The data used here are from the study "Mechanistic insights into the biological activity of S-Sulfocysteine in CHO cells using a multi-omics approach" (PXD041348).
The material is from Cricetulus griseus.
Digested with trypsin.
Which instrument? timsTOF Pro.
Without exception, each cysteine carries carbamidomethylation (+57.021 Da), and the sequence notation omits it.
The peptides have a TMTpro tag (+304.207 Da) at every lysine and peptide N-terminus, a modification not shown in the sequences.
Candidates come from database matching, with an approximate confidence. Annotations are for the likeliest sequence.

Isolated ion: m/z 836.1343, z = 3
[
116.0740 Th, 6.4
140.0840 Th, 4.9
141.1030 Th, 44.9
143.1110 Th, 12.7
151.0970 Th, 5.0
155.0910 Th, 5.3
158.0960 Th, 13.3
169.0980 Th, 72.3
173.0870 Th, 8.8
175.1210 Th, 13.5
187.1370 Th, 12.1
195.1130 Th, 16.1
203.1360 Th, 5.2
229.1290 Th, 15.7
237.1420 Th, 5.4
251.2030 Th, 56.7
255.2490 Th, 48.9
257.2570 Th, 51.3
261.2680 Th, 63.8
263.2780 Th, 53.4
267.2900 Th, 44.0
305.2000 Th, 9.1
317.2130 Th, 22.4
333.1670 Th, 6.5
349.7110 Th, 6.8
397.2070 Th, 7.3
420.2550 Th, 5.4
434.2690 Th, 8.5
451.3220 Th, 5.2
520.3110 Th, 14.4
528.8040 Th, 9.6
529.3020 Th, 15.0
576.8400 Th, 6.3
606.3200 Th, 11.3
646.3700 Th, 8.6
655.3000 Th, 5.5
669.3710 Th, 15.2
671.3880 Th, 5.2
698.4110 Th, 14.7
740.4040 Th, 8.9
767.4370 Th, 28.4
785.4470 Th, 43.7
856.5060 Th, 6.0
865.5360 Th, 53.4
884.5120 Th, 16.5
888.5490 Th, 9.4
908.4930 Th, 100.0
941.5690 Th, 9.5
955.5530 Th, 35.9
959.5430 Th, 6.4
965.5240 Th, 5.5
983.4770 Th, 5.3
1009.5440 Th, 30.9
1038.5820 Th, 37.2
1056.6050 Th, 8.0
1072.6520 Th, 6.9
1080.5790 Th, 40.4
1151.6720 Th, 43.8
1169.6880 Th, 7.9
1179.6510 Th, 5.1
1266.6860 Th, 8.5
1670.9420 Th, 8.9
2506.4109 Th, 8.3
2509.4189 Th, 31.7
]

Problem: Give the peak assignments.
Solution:
175.1210  y1
669.3710  y7
740.4040  y8
908.4930  y10
1009.5440  y11
1080.5790  y12
1179.6510  y13
1266.6860  y14
698.4110  b4
785.4470  b5
884.5120  b6
955.5530  b7
1056.6050  b8
1169.6880  b9
767.4370  b5-H2O
1038.5820  b8-H2O
1151.6720  b9-H2O
2506.4109  precursor

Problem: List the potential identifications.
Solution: {"QPPASVATLASVATPAAPAASAPR": 0.99}

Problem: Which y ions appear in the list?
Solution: y1, y7, y8, y10, y11, y12, y13 and y14.

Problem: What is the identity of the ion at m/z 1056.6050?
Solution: m/z 1056.6050 = b8; the first 8 residues (QPPASVAT), charge 1+.